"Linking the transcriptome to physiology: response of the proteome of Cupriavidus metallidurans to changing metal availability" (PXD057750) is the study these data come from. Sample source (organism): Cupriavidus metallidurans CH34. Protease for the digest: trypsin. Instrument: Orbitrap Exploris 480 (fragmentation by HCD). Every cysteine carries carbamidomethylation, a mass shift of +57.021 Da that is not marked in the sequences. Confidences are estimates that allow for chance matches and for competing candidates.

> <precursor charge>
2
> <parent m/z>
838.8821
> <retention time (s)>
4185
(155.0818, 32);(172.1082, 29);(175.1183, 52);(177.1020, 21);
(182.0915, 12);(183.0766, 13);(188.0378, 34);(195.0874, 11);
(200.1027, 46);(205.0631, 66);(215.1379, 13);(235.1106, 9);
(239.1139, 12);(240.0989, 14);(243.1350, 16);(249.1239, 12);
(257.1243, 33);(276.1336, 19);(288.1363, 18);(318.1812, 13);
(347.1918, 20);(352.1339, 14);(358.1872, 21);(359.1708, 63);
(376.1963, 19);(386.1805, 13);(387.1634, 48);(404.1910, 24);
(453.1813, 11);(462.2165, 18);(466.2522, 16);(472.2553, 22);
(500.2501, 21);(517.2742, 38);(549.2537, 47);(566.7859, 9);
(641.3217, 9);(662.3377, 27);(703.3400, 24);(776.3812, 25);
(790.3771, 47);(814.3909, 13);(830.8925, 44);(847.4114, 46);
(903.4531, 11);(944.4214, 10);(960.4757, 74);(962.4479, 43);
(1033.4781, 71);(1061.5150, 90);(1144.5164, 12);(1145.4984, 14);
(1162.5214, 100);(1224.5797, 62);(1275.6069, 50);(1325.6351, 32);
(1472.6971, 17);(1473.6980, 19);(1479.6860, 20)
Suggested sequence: GM[Oxidation]FTYTGLSADQVDR [0.99]
Molecular formula: C71H109N19O26S | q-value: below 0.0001 | Source protein: Tyrosine aminotransferase, tyrosine-repressible, PLP-dependent (tyrB, Q1LDI7) | Measured neutral mass: 1675.750 Da
Ion assignments: 175.12 y(1), 205.06 b(2), 288.14 b(3)-CH4SO, 352.13 b(3), 453.18 b(4), 500.25 y(4)-NH3, 517.27 y(4), 703.34 y(6), 790.38 y(7), 903.45 y(8), 960.48 y(9), 1061.52 y(10), 1224.58 y(11), 1325.64 y(12), 1472.70 y(13), 1473.70 y(13)+i